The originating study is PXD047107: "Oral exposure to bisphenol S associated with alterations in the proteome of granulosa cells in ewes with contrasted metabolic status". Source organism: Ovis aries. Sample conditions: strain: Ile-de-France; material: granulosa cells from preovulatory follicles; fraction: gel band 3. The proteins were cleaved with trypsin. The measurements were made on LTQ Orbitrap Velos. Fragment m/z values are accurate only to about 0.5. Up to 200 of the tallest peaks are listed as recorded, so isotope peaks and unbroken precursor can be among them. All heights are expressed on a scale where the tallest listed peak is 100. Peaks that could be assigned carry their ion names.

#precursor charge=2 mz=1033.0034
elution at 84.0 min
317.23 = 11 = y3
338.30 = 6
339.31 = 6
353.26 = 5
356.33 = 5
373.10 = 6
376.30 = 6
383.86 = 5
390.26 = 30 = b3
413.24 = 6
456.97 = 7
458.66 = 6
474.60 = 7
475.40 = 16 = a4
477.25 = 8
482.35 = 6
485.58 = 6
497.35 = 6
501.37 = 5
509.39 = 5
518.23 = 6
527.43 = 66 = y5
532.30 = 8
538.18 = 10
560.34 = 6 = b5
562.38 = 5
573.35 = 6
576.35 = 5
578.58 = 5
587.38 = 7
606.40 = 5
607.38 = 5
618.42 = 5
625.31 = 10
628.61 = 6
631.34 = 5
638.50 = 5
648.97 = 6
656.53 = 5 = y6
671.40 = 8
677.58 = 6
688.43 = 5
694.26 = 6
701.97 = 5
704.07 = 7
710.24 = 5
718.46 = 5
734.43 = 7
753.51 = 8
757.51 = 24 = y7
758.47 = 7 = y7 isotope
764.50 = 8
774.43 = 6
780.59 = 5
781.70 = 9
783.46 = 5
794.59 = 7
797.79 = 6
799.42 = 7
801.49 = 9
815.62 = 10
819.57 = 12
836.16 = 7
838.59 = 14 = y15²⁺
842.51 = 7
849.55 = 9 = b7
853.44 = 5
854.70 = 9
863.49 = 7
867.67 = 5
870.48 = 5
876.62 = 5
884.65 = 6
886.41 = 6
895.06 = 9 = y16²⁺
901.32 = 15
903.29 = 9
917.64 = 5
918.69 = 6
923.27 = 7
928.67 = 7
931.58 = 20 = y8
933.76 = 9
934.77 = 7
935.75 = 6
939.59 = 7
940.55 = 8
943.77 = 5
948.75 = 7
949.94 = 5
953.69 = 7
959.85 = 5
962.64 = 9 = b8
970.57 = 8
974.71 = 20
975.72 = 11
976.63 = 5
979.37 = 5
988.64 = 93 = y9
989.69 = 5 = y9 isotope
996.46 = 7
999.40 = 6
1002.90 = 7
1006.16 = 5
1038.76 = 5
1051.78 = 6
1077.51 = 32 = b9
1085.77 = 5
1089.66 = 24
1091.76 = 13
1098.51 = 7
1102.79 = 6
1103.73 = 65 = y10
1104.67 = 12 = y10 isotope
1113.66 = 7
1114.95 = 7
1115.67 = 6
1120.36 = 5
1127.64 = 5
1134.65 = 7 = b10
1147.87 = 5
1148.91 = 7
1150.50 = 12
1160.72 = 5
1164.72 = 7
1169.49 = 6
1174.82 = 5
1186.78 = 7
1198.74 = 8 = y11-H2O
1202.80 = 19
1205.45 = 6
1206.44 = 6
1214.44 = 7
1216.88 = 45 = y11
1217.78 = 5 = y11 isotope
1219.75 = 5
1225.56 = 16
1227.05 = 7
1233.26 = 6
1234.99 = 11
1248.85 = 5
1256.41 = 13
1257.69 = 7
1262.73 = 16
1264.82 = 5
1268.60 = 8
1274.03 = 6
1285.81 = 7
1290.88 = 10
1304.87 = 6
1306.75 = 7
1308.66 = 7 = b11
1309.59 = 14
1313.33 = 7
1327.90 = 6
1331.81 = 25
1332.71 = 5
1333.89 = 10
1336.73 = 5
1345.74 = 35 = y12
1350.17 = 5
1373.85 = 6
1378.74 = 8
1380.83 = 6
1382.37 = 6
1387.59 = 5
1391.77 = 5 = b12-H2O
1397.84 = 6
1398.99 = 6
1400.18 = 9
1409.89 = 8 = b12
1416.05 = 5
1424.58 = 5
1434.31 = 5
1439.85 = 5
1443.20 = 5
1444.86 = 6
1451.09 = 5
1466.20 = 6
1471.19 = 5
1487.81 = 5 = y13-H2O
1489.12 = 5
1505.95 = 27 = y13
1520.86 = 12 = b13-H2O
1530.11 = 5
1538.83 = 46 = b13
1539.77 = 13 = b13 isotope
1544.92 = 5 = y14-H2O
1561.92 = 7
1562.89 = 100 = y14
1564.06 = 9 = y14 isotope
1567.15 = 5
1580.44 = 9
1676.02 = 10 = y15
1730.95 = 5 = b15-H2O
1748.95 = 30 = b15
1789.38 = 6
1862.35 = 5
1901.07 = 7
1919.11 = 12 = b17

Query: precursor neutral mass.
2063.992 Da, found by subtracting 1.00728 from the m/z and multiplying the difference by 2.

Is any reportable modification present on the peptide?
Yes. Modification entry: carbamidomethylation on C6 and propionamide on C11.

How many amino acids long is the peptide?
18 residues long.

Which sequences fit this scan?
FELLGC[Carbamidomethyl]ELDGC[Propionamide]TEPLGLK, probability 0.90

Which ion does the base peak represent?
Ion y14 is the peak at m/z 1562.89: the last 14 residues (GCELDGCTEPLGLK), charge 1+.

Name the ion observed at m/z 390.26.
m/z 390.26 is due to b3, that is, the first 3 residues (FEL), charge 1+.